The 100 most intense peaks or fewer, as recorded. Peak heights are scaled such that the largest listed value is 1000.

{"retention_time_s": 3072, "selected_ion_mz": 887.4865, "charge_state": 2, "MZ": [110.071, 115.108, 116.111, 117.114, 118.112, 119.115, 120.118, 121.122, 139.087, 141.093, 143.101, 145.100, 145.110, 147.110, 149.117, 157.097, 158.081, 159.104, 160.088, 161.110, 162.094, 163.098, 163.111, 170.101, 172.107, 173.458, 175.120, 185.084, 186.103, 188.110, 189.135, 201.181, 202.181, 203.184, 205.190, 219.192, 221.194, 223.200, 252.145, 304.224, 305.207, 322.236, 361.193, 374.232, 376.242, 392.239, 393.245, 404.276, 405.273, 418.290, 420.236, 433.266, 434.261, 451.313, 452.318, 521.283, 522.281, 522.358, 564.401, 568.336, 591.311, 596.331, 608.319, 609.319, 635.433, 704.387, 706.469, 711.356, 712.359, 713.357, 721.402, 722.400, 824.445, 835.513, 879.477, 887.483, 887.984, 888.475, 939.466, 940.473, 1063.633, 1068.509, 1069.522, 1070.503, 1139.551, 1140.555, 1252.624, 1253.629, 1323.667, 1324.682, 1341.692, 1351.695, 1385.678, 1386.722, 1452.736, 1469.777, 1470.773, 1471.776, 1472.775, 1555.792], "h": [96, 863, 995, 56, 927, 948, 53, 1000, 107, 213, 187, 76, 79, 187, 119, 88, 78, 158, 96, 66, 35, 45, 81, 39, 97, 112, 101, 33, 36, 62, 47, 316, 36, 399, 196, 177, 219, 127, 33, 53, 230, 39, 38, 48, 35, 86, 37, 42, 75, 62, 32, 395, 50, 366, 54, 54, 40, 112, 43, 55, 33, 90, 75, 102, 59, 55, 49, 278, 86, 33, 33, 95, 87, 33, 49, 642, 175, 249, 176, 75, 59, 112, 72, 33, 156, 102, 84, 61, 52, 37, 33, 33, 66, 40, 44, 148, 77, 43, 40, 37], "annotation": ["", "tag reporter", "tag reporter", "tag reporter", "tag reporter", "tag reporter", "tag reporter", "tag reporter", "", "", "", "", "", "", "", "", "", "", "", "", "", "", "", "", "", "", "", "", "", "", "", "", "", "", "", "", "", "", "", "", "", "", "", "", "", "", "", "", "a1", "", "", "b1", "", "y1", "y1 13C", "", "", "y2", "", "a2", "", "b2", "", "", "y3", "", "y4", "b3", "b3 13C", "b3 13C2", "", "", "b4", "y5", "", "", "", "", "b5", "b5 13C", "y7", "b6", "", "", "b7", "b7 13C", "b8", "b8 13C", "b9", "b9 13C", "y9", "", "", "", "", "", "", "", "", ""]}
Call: (itraq8)-QYDIDEALAK(itraq8) 99%
Modifications: an iTRAQ 8-plex tag on the N-terminus and an iTRAQ 8-plex tag on K10 | Error: -10.4 ppm | Intensity explained: 53% | Precursor neutral mass: 1772.958 Da | Order not fixed by the main ion series: none

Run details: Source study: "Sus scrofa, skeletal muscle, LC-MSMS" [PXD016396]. Sample species: Sus scrofa domesticus. Experimental condition: run type: fraction series; strain: Duroc x Landrace x Large White crossbred; material: longissimus dorsi skeletal muscle; multiplexed diets: control (1.31% lysine), lysine deficiency (0.83% lysine), lysine rescue, pooled reference; fraction: 8. The digesting enzyme was trypsin. MS instrument: Orbitrap Fusion | fragmentation: HCD.